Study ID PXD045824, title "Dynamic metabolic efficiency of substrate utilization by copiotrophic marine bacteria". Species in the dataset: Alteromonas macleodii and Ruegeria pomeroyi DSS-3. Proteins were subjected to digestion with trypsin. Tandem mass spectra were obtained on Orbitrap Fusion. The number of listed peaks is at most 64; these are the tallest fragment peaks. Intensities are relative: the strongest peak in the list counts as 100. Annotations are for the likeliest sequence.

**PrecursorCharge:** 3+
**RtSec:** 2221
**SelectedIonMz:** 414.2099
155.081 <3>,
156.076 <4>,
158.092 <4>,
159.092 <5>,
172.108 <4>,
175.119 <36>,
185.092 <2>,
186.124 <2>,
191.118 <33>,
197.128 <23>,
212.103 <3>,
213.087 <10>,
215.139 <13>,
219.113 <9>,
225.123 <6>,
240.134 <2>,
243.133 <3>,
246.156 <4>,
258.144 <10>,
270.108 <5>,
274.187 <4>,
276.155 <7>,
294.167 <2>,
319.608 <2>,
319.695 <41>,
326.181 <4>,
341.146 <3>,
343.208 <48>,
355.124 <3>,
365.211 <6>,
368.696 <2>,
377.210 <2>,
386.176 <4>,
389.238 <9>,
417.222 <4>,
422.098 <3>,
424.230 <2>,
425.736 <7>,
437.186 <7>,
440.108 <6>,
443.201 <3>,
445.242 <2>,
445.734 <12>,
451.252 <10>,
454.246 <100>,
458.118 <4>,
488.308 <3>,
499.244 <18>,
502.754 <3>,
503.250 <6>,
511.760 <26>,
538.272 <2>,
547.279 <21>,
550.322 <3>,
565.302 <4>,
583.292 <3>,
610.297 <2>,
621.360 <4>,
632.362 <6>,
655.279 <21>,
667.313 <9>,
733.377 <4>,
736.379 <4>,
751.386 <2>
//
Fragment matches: 175.119 -> y1; 319.695 -> y5 2+; 377.210 -> y6 2+; 425.736 -> y7 2+; 454.246 -> y8 2+; 511.760 -> y9 2+; 547.279 -> y10 2+; 219.113 -> b2; 158.092 -> y1-NH3; 451.252 -> y3-NH3; 550.322 -> y4-NH3; 621.360 -> y5-NH3; 736.379 -> y6-NH3; 368.696 -> y6-NH3 2+; 417.222 -> y7-NH3 2+; 445.242 -> y8-H2O 2+; 445.734 -> y8-NH3 2+; 502.754 -> y9-H2O 2+; 503.250 -> y9-NH3 2+; 538.272 -> y10-H2O 2+; 191.118 -> a2; 155.081 -> GP internal; 185.092 -> PD-CO internal; 213.087 -> PD internal; 270.108 -> DGP internal; 294.167 -> HR internal; 341.146 -> ADGP internal
Candidate sequences:
* FADGPDAVHRR - 99%
Calculated mass: 1239.6109 Da; Precursor error: -2.4 ppm; Matched intensity: 58%; Backbone bonds with an ion: 7 of 10; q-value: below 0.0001; Protein match: Acyl-CoA dehydrogenase family protein (SPO0879, Q5LV23); Observed mass: 1239.608 Da; Order not shown by the fragments: A7-R10